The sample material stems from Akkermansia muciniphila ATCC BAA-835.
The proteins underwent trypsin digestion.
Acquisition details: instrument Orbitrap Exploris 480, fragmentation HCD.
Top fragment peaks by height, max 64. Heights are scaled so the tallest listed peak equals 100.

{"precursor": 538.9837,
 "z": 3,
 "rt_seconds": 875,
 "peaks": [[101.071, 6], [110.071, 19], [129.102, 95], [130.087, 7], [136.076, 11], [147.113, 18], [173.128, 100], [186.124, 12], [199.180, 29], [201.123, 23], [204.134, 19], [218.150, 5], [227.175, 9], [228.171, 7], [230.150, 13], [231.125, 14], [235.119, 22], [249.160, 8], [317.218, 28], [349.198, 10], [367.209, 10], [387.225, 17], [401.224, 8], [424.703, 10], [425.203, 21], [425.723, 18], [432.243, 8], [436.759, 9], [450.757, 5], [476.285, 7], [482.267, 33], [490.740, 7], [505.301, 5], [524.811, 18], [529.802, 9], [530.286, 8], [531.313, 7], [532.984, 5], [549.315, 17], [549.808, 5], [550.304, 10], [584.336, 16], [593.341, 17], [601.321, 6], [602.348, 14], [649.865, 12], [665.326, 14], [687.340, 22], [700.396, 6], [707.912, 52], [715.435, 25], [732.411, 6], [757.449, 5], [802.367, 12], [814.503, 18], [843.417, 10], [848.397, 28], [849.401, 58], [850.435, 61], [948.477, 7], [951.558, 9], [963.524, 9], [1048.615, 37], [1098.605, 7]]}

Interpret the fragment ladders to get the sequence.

The precursor at m/z 538.9837, charge 3+, has a neutral mass of 1613.929 Da.

y ions, from the C-terminus, starting at water plus a proton (19.018):
y1 147.113: +128.095 = K
y2 204.134: +57.021 = G
y3 317.218: +113.084 = L/I
y4 432.243: +115.025 = D
y5 531.313: +99.070 = V
y6 602.348: +71.035 = A
y7 715.435: +113.087 = L/I
y8 814.503: +99.068 = V
y9 951.558: +137.055 = H
y10 1048.615: +97.057 = P
Remaining mass between the last y ion and MH+: 566.32 = a stretch of undetermined residues

Combined: [566.32]PHVLAVDLGK. These steps give only the mass of each gap. Mass does not tell L from I, so L stands for either.

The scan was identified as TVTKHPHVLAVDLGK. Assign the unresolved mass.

TVTKH weighs 566.318, for the gap of 566.32.
Its calculated mass is 1613.925 Da, and the precursor gives 1613.929.

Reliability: 99%
Fragment annotation: [(110.071, "imm. H"), (129.102, "y1-H2O"), (130.087, "y1-NH3"), (147.113, "y1"), (173.128, "a2"), (186.124, "y2-H2O"), (201.123, "b2"), (204.134, "y2"), (230.150, "internal-TK"), (235.119, "internal-HP"), (317.218, "y3"), (349.198, "internal-TKH-H2O"), (367.209, "internal-TKH"), (401.224, "b7++"), (432.243, "y4"), (450.757, "b8++"), (476.285, "y9++"), (505.301, "y14+++"), (524.811, "y10++"), (531.313, "y5"), (532.984, "p-H2O+++"), (549.315, "b5-H2O"), (550.304, "b5-NH3"), (584.336, "y6-H2O"), (593.341, "y11++"), (602.348, "y6"), (649.865, "b12++"), (707.912, "y13++"), (715.435, "y7"), (757.449, "y14++"), (814.503, "y8"), (951.558, "y9"), (1048.615, "y10")]